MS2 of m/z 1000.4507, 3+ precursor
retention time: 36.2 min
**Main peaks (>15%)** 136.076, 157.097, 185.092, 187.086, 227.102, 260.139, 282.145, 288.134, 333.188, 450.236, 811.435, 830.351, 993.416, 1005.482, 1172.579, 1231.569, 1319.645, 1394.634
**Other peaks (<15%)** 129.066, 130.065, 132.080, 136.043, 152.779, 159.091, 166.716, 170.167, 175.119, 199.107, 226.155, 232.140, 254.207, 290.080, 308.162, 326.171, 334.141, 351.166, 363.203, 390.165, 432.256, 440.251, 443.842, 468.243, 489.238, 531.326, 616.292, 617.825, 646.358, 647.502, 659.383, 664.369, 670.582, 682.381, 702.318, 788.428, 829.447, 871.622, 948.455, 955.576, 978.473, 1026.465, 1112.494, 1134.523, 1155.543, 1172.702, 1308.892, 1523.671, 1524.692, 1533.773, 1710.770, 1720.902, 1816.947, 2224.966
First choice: TWYPEVPKC(+57.02)EWEYPEGC(+57.02)EQVVTGR - 0.99
Monoisotopic mass: 2998.3266 Da
Intensity explained: 44%
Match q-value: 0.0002
Labelled peaks:
Y immonium: 136.076
W immonium: 159.091
y1: 175.119
y2: 232.140
a2: 260.139
b2: 288.134
internal PEV-H2O: 308.162
internal PEV: 326.171
y3: 333.188
internal YPE: 390.165
y4: 432.256
internal YPEV: 489.238
y5: 531.326
y11^2: 616.292
y6: 659.383
y7: 788.428
internal PKC(+57.02)EWE: 830.351
y8: 948.455
y9: 1005.482
y18^2: 1112.494
y10: 1134.523
y11: 1231.569
y12: 1394.634
y13: 1523.671

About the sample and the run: Digestion: trypsin. Measurements were performed with Q Exactive as the instrument.